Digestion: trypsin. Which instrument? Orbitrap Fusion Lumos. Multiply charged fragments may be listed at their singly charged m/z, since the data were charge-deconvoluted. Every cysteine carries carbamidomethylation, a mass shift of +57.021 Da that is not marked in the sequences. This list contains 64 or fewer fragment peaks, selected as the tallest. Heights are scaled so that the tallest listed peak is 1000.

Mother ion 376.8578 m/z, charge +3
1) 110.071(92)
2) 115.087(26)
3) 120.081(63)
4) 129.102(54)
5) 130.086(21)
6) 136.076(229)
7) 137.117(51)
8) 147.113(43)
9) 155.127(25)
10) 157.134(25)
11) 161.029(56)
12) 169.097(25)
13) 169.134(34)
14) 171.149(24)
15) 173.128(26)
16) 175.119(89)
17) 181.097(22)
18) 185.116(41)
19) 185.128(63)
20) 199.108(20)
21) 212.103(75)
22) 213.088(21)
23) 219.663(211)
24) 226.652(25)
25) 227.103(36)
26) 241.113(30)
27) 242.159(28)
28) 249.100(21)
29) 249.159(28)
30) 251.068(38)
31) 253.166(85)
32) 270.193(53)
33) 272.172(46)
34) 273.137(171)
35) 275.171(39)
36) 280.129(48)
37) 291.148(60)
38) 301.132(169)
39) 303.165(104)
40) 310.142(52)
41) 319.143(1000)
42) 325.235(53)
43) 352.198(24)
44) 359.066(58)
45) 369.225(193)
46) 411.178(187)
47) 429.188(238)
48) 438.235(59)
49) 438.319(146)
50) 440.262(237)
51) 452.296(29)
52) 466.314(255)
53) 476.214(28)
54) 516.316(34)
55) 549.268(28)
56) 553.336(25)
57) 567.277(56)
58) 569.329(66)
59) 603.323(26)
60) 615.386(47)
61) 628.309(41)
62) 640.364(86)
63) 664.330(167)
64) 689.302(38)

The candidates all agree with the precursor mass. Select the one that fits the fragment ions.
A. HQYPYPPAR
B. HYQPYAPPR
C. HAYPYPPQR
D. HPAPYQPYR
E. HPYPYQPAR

B fits best. The counts of b and y ions that match are 5 for A, 9 for B, 1 for C, 1 for D and 1 for E.

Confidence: 99%
Fragment annotation:
ion	m/z
b3	429.188
y4	440.262
immonium Y	136.076
y3	369.225
b3-H2O	411.178
a2	273.137
b2	301.132
immonium H	110.071
y1	175.119
y2	272.172
y3²⁺	185.116
b5	689.302
y5	603.323
y3-NH3	352.198